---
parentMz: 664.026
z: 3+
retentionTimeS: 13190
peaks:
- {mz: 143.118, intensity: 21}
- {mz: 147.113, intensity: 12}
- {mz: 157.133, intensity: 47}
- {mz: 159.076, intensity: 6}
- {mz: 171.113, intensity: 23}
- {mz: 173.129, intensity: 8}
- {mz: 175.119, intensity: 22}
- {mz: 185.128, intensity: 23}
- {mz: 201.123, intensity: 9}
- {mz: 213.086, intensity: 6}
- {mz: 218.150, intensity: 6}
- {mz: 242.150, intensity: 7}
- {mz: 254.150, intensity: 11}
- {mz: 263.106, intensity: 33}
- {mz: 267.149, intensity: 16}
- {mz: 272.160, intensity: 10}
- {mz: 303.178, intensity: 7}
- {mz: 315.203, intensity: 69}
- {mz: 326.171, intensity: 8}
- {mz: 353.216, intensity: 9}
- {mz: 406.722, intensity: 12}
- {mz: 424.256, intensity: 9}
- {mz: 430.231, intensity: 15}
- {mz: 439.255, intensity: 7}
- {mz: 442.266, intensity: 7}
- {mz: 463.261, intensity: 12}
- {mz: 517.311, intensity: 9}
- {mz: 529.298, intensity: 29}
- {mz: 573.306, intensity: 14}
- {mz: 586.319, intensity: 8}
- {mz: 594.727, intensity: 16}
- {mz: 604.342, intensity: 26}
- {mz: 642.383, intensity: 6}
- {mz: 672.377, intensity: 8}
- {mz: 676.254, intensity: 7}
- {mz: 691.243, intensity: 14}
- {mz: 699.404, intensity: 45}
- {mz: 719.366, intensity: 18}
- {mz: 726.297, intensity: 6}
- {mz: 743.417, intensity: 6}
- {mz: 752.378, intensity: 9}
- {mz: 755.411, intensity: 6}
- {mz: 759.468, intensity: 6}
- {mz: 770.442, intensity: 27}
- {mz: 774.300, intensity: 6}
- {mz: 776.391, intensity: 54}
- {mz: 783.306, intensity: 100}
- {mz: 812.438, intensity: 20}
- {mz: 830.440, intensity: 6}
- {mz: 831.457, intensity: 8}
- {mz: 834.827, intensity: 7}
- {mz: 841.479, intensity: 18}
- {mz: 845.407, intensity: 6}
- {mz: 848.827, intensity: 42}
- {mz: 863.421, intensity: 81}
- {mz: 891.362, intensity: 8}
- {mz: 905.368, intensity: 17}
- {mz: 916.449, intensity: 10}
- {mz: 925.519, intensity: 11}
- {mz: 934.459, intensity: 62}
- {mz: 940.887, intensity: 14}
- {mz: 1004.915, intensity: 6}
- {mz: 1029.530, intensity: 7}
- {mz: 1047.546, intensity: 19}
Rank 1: VAMSLAVASLLASGDSTLQR (99%)
Modifications: none
Calculated monoisotopic mass: 1989.0565 Da
Peak labels: y1 175.12; y2 303.18; y4 517.31; y5 604.34; y6 719.37; y7 776.39; y8 863.42; y9 934.46; y10 1047.55; b2 171.11; b6 573.31; b7 672.38; b8 743.42; b9 830.44; y8-H2O 845.41; y9-H2O 916.45; y10-H2O 1029.53; b9-H2O 812.44; b10-H2O 925.52; a2 143.12; int. AVA 242.15; int. SLA-H2O 254.15; int. SLA 272.16; int. STLQ 430.23

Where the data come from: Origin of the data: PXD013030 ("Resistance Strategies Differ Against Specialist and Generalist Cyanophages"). Conditions of this sample: organism: Synechococcus; treatment: cyanophage infection. The proteins underwent trypsin digestion. Mass spectrometer: Q Exactive. Fragmentation method: HCD.